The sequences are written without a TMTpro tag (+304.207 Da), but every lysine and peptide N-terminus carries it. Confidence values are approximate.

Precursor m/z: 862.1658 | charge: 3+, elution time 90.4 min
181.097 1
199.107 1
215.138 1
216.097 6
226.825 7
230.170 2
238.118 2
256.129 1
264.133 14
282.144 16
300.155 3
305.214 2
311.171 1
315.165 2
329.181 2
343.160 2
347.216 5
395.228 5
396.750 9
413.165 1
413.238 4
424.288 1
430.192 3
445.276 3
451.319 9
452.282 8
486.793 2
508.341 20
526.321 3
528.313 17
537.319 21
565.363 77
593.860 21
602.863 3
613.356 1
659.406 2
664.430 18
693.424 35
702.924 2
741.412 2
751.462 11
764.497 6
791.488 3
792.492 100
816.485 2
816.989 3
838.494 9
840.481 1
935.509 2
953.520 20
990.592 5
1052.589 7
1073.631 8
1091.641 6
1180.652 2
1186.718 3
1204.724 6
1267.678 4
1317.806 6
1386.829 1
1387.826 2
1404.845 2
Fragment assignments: 451.32 [y1], 508.34 [y2], 664.43 [y4], 751.46 [y5], 838.49 [y6], 953.52 [y7], 1052.59 [y8], 1180.65 [y9], 1267.68 [y10], 452.28 [b1], 565.36 [b2], 693.42 [b3], 792.49 [b4], 990.59 [b6], 1091.64 [b7], 1204.72 [b8], 1317.81 [b9], 1404.85 [b10], 935.51 [y7-18], 1073.63 [b7-18], 1186.72 [b8-18], 1386.83 [b10-18], 424.29 [a1], 764.50 [a4], 181.10 [internal-PT-18], 199.11 [internal-PT], 215.14 [internal-TL], 216.10 [internal-SQ], 282.14 [internal-PTT-18], 300.16 [internal-PTT], 311.17 [internal-LSQ-18], 315.17 [internal-SQV], 329.18 [internal-LSQ], 343.16 [internal-QVD], 413.24 [internal-PTTL], 430.19 [internal-SQVD], 526.32 [internal-PTTLL], 613.36 [internal-PTTLLS], 305.21 [cleaved tag], 1387.83 [b10-18 isotope]
Peptide matches:
- FIQVPTTLLSQVDSSVGGK: confident, 99%
Molecular formula: C104[13C]14H196N24[15N]4O35
Calculated mass: 2583.4769 Da
Intensity explained: 76%
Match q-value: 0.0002
Precursor neutral mass: 2583.476 Da
Stretches of unproven order: P5-T6, V16-G17

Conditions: Protease for the digest: trypsin. For these measurements the instrument was Orbitrap Fusion Lumos.